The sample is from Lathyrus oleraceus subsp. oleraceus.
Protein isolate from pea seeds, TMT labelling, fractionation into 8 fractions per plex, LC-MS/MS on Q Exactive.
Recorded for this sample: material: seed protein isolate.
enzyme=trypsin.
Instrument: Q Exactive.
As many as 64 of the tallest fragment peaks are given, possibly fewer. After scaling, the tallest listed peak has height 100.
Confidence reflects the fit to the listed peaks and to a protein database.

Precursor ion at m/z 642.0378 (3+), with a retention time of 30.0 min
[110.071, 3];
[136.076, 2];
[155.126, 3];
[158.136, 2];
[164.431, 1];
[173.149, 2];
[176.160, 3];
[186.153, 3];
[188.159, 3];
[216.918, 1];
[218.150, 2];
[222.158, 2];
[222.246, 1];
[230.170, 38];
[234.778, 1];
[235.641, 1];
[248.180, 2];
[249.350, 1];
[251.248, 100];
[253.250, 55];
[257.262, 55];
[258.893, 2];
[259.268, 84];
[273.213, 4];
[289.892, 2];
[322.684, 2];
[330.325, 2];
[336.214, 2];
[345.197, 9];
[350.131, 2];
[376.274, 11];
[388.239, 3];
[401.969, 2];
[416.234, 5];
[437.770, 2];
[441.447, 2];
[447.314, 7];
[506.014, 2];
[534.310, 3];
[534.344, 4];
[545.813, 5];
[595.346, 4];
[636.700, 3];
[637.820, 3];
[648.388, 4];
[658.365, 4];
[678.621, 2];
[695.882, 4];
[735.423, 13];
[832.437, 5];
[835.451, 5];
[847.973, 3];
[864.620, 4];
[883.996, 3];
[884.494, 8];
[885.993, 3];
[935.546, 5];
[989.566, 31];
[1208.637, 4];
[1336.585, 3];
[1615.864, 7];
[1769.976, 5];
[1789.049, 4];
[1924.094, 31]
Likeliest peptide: [TMT6plex]-DATK[TMT6plex]DTVSNSAK[TMT6plex] 0.99
Formula: C73[13C]12H145N18[15N]3O28; Theoretical neutral mass: 1923.0882 Da; Error: +1.8 ppm; Intensity explained: 30%; Bond coverage: 10 of 11; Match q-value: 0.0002; Protein: Seed biotin-containing protein SBP65 (KIW84_057599, A0A9D4X1H4)
Ions assigned:
[110.071, 3] <?>;
[136.076, 2] <?>;
[155.126, 3] <?>;
[158.136, 2] <?>;
[164.431, 1] <?>;
[173.149, 2] <?>;
[176.160, 3] <?>;
[186.153, 3] <?>;
[188.159, 3] <?>;
[216.918, 1] <?>;
[218.150, 2] <?>;
[222.158, 2] <?>;
[222.246, 1] <?>;
[230.170, 38] <whole tag>;
[234.778, 1] <?>;
[235.641, 1] <?>;
[248.180, 2] <?>;
[249.350, 1] <?>;
[251.248, 100] <?>;
[253.250, 55] <?>;
[257.262, 55] <?>;
[258.893, 2] <?>;
[259.268, 84] <?>;
[273.213, 4] <?>;
[289.892, 2] <?>;
[322.684, 2] <?>;
[330.325, 2] <?>;
[336.214, 2] <?>;
[345.197, 9] <b1>;
[350.131, 2] <?>;
[376.274, 11] <y1>;
[388.239, 3] <a2>;
[401.969, 2] <?>;
[416.234, 5] <b2>;
[437.770, 2] <b4 2+>;
[441.447, 2] <?>;
[447.314, 7] <y2>;
[506.014, 2] <?>;
[534.310, 3] <?>;
[534.344, 4] <y3>;
[545.813, 5] <b6 2+>;
[595.346, 4] <b7 2+>;
[636.700, 3] <?>;
[637.820, 3] <?>;
[648.388, 4] <y4>;
[658.365, 4] <?>;
[678.621, 2] <?>;
[695.882, 4] <b9 2+>;
[735.423, 13] <y5>;
[832.437, 5] <?>;
[835.451, 5] <?>;
[847.973, 3] <?>;
[864.620, 4] <?>;
[883.996, 3] <?>;
[884.494, 8] <?>;
[885.993, 3] <?>;
[935.546, 5] <y7>;
[989.566, 31] <b5>;
[1208.637, 4] <?>;
[1336.585, 3] <?>;
[1615.864, 7] <?>;
[1769.976, 5] <?>;
[1789.049, 4] <?>;
[1924.094, 31] <precursor>